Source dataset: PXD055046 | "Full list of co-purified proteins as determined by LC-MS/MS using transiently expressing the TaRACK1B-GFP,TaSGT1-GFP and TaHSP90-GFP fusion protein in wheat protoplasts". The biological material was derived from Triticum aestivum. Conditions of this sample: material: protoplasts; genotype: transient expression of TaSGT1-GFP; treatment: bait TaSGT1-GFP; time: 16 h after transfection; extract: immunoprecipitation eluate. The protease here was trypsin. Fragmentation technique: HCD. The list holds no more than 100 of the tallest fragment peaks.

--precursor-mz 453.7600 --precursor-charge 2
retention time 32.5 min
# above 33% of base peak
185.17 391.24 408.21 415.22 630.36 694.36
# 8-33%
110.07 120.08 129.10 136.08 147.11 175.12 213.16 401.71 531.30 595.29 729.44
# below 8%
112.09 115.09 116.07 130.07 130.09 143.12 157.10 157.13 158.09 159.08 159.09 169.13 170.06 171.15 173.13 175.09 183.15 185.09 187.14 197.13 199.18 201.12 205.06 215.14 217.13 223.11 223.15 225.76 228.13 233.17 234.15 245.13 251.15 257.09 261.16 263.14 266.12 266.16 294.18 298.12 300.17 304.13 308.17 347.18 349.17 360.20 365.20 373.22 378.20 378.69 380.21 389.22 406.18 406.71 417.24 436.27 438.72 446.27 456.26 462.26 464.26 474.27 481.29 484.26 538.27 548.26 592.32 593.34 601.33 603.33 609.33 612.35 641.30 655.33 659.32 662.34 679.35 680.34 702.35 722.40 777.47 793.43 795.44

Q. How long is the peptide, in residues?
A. 8 amino acid residues.

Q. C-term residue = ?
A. Lysine (K).

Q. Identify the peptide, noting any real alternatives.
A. LVVGM[Oxidation]PFK
Conf.: high, 99%

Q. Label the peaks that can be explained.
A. 185.17 = a2, 630.36 = y6-64, 391.24 = y3, 694.36 = y6, 120.08 = Imm-F, 213.16 = b2, 595.29 = y5, 129.10 = y1-18, 147.11 = y1, 531.30 = y5-64, 729.44 = y7-64, 793.43 = y7, 130.09 = y1-17, 294.18 = y2, 474.27 = y4-64, 373.22 = y3-18, 304.13 = VGM[Oxidation] internal, 538.27 = y4

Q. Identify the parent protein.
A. 4-hydroxy-3-methylbut-2-en-1-yl diphosphate synthase (ferredoxin), chloroplastic (LOC123127643, A0A3B6NP49), residues 440 to 447.

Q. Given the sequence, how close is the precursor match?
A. Theoretical m/z = 453.7595, thus error = +1.1 ppm.

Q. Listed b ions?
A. b2.

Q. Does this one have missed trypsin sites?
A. No.